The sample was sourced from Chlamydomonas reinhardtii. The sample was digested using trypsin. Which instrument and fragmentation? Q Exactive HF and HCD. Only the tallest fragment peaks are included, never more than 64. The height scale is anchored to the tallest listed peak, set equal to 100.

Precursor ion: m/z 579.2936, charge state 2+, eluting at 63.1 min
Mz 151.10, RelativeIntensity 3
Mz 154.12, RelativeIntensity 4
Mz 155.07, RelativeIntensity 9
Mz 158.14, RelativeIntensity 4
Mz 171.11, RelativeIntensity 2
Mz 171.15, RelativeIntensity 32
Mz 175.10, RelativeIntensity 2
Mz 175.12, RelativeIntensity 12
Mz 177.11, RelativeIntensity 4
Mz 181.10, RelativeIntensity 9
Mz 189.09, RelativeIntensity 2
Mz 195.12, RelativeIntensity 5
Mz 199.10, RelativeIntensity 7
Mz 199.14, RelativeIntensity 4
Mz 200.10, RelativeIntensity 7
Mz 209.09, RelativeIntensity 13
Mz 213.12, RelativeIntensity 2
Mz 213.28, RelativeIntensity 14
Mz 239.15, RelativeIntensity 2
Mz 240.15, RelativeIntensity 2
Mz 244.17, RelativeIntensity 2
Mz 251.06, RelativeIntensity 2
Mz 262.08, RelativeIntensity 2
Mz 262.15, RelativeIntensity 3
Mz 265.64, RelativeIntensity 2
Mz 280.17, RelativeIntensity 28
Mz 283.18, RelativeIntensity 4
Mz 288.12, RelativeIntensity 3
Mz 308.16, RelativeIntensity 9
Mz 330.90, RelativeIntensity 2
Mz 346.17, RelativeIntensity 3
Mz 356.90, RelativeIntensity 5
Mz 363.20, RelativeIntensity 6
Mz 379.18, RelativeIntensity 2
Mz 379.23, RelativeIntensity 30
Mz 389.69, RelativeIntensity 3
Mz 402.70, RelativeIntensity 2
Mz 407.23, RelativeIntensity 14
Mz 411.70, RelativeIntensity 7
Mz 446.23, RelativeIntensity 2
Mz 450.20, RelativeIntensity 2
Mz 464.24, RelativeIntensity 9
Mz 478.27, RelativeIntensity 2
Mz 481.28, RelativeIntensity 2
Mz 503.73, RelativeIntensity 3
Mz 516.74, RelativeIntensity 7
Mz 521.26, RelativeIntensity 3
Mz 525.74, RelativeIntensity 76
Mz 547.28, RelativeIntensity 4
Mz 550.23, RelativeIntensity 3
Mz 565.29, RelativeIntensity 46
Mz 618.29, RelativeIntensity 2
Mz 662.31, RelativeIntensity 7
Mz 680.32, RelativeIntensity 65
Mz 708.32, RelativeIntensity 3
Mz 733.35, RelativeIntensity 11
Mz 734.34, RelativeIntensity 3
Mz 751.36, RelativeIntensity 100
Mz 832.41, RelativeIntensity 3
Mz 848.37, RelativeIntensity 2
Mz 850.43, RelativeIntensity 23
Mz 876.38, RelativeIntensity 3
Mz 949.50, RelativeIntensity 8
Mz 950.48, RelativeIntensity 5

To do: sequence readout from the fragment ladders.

In neutral form, the 2+ precursor at m/z 579.2936 has a mass of 1156.573 Da.

y ions, from the C-terminus, starting at water plus a proton (19.018):
y1 175.12: +156.10 = R
y2 262.15: +87.03 = S
y3 363.20: +101.05 = T
y4 464.24: +101.04 = T
y5 565.29: +101.05 = T
y6 680.32: +115.03 = D
y7 751.36: +71.04 = A
y8 850.43: +99.07 = V
y9 949.50: +99.07 = V
Interval from the last y ion to the full peptide (MH+): 208.08 = a gap that could be A + H

b ions read from the N-terminal end; the starting point is a proton (1.007):
b2 209.09: +208.08 = a gap that could be A + H
b3 308.16: +99.07 = V
b4 407.23: +99.07 = V
b5 478.27: +71.04 = A

From these steps alone: [gap 208.08]VVADTTTSR.

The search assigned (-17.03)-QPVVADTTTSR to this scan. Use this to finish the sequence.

- (-17.03)-QP: calculated 208.085, observed 208.08
Whole peptide: calculated 1156.572 Da, measured 1156.573.

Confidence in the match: 99%
Peaks accounted for:
171.11 int. VA
171.15 int. VV-CO
175.12 y1
181.10 a2
189.09 int. TS
199.14 int. VV
209.09 b2
262.15 y2
280.17 a3
288.12 int. ADT
308.16 b3
346.17 y3-NH3
363.20 y3
379.23 a4
407.23 b4
464.24 y4
478.27 b5
547.28 y5-H2O
565.29 y5
662.31 y6-H2O
680.32 y6
733.35 y7-H2O
734.34 y7-NH3
751.36 y7
832.41 y8-H2O
850.43 y8
949.50 y9